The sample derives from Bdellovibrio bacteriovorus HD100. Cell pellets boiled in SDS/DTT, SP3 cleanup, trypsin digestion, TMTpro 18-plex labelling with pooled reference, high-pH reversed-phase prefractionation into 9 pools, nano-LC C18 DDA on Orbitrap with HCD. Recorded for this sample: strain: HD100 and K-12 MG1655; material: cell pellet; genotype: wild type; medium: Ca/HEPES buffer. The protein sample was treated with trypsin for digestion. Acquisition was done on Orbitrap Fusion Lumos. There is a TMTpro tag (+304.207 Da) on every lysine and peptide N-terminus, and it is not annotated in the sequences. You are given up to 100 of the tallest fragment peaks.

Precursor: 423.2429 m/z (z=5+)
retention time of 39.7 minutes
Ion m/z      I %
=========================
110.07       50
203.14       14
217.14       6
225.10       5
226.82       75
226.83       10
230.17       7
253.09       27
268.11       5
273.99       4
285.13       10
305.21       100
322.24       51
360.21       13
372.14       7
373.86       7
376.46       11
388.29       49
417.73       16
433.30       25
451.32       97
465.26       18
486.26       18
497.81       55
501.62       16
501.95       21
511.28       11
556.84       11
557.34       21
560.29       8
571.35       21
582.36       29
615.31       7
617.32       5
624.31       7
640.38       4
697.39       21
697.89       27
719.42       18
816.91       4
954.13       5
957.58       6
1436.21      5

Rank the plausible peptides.
1. QKEFHDHMK (prob. 99%)

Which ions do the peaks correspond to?
110.07: imm H, 225.10: int. HD-CO, 253.09: int. HD, 285.13: int. FH, 305.21: intact tag, 360.21: y3²⁺, 417.73: y4²⁺, 433.30: b2²⁺, 451.32: y1, 465.26: b6³⁺, 486.26: y5²⁺, 497.81: b3²⁺, 571.35: b4²⁺, 582.36: y2, 615.31: y7-H2O²⁺, 624.31: y7²⁺, 697.39: b6²⁺, 697.89: b6²⁺+i, 719.42: y3

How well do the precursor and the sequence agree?
The calculated m/z is 423.2426, so the error is +0.6 ppm.

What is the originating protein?
MFS transporter (Bd2185, Q6ML38), residues 139 to 147.

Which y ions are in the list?
y1, y2, y3, y4, y5 and y7.

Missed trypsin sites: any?
The chain stayed uncut after K2, which makes 1.